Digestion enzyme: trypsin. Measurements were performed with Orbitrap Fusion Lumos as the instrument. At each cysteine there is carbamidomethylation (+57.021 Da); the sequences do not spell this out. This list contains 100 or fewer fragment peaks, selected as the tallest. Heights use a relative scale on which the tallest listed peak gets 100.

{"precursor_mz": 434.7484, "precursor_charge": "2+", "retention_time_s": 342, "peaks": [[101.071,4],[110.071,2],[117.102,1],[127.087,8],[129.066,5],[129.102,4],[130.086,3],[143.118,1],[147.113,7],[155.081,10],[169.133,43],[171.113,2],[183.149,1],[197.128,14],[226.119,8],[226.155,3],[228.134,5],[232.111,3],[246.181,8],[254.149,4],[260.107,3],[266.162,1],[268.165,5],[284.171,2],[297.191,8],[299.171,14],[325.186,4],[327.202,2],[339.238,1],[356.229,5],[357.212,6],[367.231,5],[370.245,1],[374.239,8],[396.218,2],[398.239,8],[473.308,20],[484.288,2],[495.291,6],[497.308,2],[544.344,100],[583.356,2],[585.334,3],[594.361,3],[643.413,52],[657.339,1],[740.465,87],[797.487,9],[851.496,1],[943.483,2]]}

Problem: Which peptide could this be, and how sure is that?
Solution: [-17.0265]-QNVAVQVK
How sure: 0.99
Other possibilities: none

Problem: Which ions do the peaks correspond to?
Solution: 544.34 = y5; 643.41 = y6; 473.31 = y4; 299.17 = internal-AVQ; 374.24 = y3; 246.18 = y2; 398.24 = internal-VAVQ; 147.11 = y1; 357.21 = y3-NH3; 228.13 = internal-VQ; 356.23 = y3-H2O; 101.07 = Imm-Q; 129.10 = y1-H2O; 130.09 = y1-NH3; 171.11 = internal-VA; 327.20 = internal-VQV; 143.12 = internal-VA-CO

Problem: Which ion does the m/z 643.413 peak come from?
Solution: m/z 643.413: y6, the last 6 residues (VAVQVK), charge 1+.

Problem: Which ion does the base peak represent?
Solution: The ion y5 gives the peak at m/z 544.344; it corresponds to the last 5 residues (AVQVK), charge 1+.

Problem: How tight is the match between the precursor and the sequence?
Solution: The m/z calculates to 434.7480, so the error is +1.0 ppm.

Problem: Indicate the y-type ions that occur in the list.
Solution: y1, y2, y3, y4, y5 and y6.